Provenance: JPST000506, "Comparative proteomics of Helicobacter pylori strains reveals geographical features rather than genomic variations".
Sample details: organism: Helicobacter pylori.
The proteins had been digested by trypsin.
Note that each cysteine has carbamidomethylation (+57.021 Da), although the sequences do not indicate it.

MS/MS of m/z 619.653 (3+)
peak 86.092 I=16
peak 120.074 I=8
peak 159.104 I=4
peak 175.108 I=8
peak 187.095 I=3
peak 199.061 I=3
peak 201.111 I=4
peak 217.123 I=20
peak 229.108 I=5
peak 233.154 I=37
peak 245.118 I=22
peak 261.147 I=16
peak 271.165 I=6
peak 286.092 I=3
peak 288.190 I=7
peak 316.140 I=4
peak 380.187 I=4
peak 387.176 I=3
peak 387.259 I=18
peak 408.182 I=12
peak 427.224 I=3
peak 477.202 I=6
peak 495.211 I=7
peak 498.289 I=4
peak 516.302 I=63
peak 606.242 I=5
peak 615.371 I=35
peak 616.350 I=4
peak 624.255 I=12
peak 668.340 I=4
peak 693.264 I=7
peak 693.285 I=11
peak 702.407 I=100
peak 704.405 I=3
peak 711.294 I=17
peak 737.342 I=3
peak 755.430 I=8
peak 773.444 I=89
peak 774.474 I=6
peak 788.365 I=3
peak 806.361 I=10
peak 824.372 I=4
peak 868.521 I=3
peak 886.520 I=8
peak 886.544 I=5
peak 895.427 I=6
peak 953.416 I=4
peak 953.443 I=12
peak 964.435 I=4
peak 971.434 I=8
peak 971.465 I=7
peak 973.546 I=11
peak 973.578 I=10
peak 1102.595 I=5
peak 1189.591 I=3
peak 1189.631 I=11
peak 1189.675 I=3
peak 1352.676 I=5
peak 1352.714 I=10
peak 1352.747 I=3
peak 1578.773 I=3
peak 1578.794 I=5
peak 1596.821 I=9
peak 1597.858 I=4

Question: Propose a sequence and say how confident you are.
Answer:
1. IFPFYSESLASVEVLR - 0.99

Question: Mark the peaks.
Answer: 516.302 is y4, 615.371 is y5, 668.340 is b5, 702.407 is y6, 711.294 is int. PFYSES, 755.430 is y7-H2O, 773.444 is y7, 868.521 is y8-H2O, 886.544 is y8, 953.443 is b8-H2O, 971.465 is b8, 973.578 is y9, 1102.595 is y10, 1189.631 is y11, 1352.714 is y12, 1578.794 is y14-H2O, 1596.821 is y14

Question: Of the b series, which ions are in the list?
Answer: b5 and b8.

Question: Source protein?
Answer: Large ribosomal subunit protein bL19 (rplS, P56044, Helicobacter pylori), residues 76 to 91.

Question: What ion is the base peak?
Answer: m/z 702.407: y6, the last 6 residues (SVEVLR), charge 1+.